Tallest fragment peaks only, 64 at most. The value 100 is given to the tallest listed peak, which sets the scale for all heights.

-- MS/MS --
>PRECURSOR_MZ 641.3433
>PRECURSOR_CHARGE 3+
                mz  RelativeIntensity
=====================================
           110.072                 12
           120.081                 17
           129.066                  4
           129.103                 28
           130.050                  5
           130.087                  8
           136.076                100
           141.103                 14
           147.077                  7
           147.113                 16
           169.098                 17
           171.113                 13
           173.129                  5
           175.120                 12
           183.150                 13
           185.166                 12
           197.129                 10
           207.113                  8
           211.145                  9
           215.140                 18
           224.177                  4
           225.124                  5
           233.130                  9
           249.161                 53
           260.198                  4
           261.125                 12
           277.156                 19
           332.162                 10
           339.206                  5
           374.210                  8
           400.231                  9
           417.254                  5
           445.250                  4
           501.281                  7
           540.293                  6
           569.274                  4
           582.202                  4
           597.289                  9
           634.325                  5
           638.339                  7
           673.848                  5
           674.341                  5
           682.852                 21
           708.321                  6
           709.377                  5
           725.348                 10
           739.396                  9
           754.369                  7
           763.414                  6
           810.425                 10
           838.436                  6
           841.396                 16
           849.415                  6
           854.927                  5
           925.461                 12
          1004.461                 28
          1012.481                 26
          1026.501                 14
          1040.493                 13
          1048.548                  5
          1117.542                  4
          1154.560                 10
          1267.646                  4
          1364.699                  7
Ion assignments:
  110.072 immonium H
  136.076 immonium Y
  141.103 a2
  169.098 b2
  175.120 y1
  332.162 b3
  339.206 int PLQ
  374.210 int PYI
  400.231 y3
  417.254 a4
  445.250 b4
  501.281 y4
  569.274 y10-NH3 2+
  634.325 y11 2+
  638.339 y5
  673.848 y12-H2O 2+
  674.341 y12-NH3 2+
  682.852 y12 2+
  709.377 y6
  739.396 y13 2+
  810.425 y7
  925.461 y8
  1026.501 y9
  1154.560 y10
  1267.646 y11
  1364.699 y12
Assignment: APYILPLQTDTAHTPQR
Confidence in the match: confident, 99%
Other contenders: none in contention
Modified residues: none
Formula: C86H136N24O26
Explained intensity: 42%
Cleavages seen: 14 of 16
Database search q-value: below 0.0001

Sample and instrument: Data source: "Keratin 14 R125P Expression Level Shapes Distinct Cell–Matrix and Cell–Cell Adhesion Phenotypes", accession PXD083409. The material is from Homo sapiens. The sample: material: integrin adhesion complexes from keratinocytes; time: 72 h culture; extract: DTBP-crosslinked integrin adhesion complex isolation, in-gel trypsin digestion. Protease: trypsin. Spectrometer: Q Exactive HF.